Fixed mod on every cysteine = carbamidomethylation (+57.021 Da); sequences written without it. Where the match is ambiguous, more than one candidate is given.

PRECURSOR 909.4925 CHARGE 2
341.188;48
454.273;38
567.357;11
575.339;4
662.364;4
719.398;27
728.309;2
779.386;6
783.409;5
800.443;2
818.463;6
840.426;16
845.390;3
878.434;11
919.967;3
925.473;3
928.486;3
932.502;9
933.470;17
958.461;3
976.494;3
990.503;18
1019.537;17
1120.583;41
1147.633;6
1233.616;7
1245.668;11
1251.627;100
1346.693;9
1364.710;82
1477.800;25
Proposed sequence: KASALIKM[Oxidation]IHEFQER at M+1 (confidence 0.30); alternatively ADVYSFGVVALEIIHGK (confidence 0.15)
Fragment ions (best match):
b4-NH3: 341.188
b5-NH3: 454.273
b6-NH3: 567.357
y10: 1346.693
y9: 1233.616
y7: 958.461
y6: 845.390

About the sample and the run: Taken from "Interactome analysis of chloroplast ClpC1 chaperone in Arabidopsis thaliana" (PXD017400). Sampled organism(s): Arabidopsis thaliana. Sample conditions: material: rosette leaf, StrepTactin affinity eluate. Protease for the digest: trypsin. The peptides were measured on Q Exactive.